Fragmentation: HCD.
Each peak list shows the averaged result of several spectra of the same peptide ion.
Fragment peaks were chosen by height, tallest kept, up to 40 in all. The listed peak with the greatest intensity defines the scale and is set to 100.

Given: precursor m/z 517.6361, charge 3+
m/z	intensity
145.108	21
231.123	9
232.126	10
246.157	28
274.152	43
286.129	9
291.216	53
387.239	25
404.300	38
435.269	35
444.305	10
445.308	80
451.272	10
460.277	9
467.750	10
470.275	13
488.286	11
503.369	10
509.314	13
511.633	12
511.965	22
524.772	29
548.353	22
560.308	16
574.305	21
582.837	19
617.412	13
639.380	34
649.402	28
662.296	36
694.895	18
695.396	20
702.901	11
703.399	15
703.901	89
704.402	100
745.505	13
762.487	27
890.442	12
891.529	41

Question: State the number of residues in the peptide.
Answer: It has 9 residues.

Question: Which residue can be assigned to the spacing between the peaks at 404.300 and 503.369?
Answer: Here the gap is 99.069, a match for valine (V) with its residue mass of 99.068.

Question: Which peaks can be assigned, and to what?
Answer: 145.108 is whole tag, 246.157 is a1+, 274.152 is b1+, 291.216 is y1+, 387.239 is b2+, 404.300 is y2+, 445.308 is y5++, 467.750 is b5++, 503.369 is y3+, 511.633 is p-H2O+++, 511.965 is p-NH3+++, 524.772 is b6++, 574.305 is b7++, 582.837 is y7++, 617.412 is y4+, 639.380 is y8++, 662.296 is b4+

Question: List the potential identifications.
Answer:
1. (itraq4)-ELC(cam)DK(itraq4)NVLK(itraq4), firm

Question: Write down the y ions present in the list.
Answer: y1, y2, y3, y4, y5, y7 and y8.